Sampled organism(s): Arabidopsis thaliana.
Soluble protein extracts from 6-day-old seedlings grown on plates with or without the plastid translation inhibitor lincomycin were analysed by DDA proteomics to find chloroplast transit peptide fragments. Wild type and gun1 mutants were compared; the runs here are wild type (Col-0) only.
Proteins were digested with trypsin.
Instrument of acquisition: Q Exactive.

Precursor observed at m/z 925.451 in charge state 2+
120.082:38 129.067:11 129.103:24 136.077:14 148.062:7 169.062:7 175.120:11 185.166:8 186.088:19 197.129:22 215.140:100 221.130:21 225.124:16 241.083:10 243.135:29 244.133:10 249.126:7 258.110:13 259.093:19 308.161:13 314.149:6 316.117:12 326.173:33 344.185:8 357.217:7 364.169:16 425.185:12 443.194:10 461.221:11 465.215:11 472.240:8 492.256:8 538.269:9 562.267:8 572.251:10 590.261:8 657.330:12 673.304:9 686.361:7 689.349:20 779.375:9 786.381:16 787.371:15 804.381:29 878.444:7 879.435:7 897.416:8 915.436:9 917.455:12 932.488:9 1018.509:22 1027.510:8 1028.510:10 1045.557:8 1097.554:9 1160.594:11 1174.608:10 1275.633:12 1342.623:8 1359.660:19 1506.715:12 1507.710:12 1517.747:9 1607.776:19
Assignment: EITFN[Ammonia-loss]FPTIDKLDGQE
Conf.: 75%
Other possibilities: anything else (prob. 25%)
Precursor neutral mass: 1848.887 Da
Assigned peaks:
mz,ion
148.062,y1
689.349,y6
804.381,y7
917.455,y8
1018.509,y9
1359.660,y12
1506.715,y13
1607.776,y14
243.135,b2
344.185,b3
1517.747,b13
258.110,y2-H2O
259.093,y2-NH3
316.117,y3-NH3
1097.554,y10-H2O
1342.623,y12-NH3
225.124,b2-H2O
326.173,b3-H2O
915.436,b8-H2O
1028.510,b9-H2O
779.375,b14-NH3++
215.140,a2
186.088,int. GQ
221.130,int. TF-CO
249.126,int. TF
357.217,int. IDK
443.194,int. N[Ammonia-loss]FPT
472.240,int. DKLD
120.082,immonium F
1507.710,y13 M+1